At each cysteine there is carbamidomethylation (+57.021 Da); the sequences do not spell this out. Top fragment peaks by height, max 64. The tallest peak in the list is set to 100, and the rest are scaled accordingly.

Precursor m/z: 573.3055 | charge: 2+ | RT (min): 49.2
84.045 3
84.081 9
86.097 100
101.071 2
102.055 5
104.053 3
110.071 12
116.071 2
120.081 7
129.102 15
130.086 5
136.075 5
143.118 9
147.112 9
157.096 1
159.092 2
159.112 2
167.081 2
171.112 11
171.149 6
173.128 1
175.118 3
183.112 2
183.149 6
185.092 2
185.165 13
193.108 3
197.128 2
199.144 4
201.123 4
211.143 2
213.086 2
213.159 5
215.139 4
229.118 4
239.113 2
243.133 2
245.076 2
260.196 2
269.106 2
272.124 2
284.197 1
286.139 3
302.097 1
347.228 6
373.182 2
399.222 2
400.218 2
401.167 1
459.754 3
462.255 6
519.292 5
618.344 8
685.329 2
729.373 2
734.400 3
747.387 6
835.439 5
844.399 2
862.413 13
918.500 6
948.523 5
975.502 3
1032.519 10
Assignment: LGLDEGVDSLK (confident)
Modifications: none | Formula: C49H84N12O19 | Calculated mass: 1144.5976 Da | Precursor error: -1.0 ppm | Intensity explained: 66% | Backbone bonds with an ion: 9 of 10 | Observed mass: 1144.596 Da
Ions assigned:
147.112: y(1)+
260.196: y(2)+
347.228: y(3)+
462.255: y(4)+
618.344: y(6)+
747.387: y(7)+
862.413: y(8)+
975.502: y(9)+
1032.519: y(10)+
171.112: b(2)+
284.197: b(3)+
399.222: b(4)+
129.102: y(1)-H2O+
130.086: y(1)-NH3+
729.373: y(7)-H2O+
844.399: y(8)-H2O+
143.118: a(2)+
157.096: int GV
173.128: int SL-CO
183.112: int SL-H2O
201.123: int SL
229.118: int LD
245.076: int DE
272.124: int GVD
286.139: int GLD
302.097: int DEG
401.167: int DEGV
84.045: imm E-H2O
84.081: imm K-NH3
86.097: imm L/I
102.055: imm E

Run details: The sample is from Homo sapiens. Sample conditions: clinical group: rheumatoid arthritis; material: CD8+ T cells; treatment: tocilizumab; time: 4 months; method: LC-MS/MS Q Exactive. Dissociation method: HCD.